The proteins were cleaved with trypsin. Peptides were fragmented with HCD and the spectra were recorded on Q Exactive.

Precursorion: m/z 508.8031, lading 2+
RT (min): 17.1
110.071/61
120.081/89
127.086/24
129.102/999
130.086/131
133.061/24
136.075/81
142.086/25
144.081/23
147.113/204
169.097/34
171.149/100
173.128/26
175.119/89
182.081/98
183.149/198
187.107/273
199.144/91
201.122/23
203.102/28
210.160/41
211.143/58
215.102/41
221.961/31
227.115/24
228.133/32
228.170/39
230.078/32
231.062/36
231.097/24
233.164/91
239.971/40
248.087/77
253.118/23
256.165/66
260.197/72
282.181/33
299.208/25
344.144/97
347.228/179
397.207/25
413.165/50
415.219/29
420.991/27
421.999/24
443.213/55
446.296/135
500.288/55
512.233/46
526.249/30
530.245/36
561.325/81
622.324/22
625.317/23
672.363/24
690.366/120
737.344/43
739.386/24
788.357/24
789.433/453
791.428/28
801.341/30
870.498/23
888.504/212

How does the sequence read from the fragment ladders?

Taking the precursor at m/z 508.8031 with its charge of 2+, we get a neutral mass of 1015.592 Da.

Series: y; read from: C-terminus; start: water plus a proton (19.018):
y1 147.113: +128.095 = K
y2 260.197: +113.084 = L/I
y3 347.228: +87.031 = S
y4 446.296: +99.068 = V
y5 561.325: +115.029 = D
y6 690.366: +129.041 = E
y7 789.433: +99.067 = V
y8 888.504: +99.071 = V
From the final y ion to the whole peptide (MH+): 128.09 = K

Start at 1.007 (a proton) and follow the b series from the N-terminus:
b2 228.170: +227.163 = possibly K + V
b ion 870.498: +642.328 = unidentified residues
MH+ minus water minus the last b ion: 128.09 = K

The peptide comes out as KVVEDVSLK, calculated mass 1015.591 Da. Telling L from I takes more than these masses.

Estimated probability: 99%
Peak identities:
129.102 y1-18
789.433 y7
888.504 y8
147.113 y1
347.228 y3
446.296 y4
130.086 y1-17
690.366 y6
344.144 int(VED)
561.325 y5
260.197 y2
211.143 b2-17
500.288 precursor-17^2
443.213 int(VVED)
210.160 b2-18
228.170 b2
415.219 int(DVSL)
870.498 b8